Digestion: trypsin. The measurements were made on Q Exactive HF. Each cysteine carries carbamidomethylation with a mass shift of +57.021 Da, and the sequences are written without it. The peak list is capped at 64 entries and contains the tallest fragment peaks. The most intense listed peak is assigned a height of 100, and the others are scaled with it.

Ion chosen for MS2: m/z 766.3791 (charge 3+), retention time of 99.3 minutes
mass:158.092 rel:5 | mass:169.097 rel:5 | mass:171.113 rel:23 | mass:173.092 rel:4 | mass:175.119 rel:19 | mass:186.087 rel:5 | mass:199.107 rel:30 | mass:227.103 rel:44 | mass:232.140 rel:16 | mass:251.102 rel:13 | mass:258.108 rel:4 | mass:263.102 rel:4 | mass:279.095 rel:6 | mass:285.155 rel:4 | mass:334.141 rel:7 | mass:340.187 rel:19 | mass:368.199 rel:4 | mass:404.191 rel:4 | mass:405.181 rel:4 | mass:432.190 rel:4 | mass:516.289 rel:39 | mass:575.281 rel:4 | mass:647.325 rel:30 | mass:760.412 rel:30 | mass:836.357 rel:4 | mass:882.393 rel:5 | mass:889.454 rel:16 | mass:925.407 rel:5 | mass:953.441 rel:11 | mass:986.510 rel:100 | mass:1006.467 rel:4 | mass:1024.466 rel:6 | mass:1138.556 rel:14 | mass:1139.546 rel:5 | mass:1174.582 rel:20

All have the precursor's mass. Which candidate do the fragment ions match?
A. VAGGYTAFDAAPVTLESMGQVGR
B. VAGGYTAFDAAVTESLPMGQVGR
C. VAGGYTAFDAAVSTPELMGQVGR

Option C: VAGGYTAFDAAVSTPELMGQVGR. b and y ions that find a matching peak: 9 for A, 10 for B and 13 for C.

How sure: near certain, 99%
Assigned peaks:
ion	m/z
y1	175.119
y2	232.140
y5	516.289
y6	647.325
y7	760.412
y8	889.454
y9	986.510
y11	1174.582
b2	171.113
b4	285.155
b9	882.393
b10	953.441
b11	1024.466
y1-NH3	158.092
b11-H2O	1006.467
int TA	173.092
int GQ	186.087
int TP	199.107
int PE	227.103
int DAA	258.108
int FD	263.102
int AFD	334.141
int PEL	340.187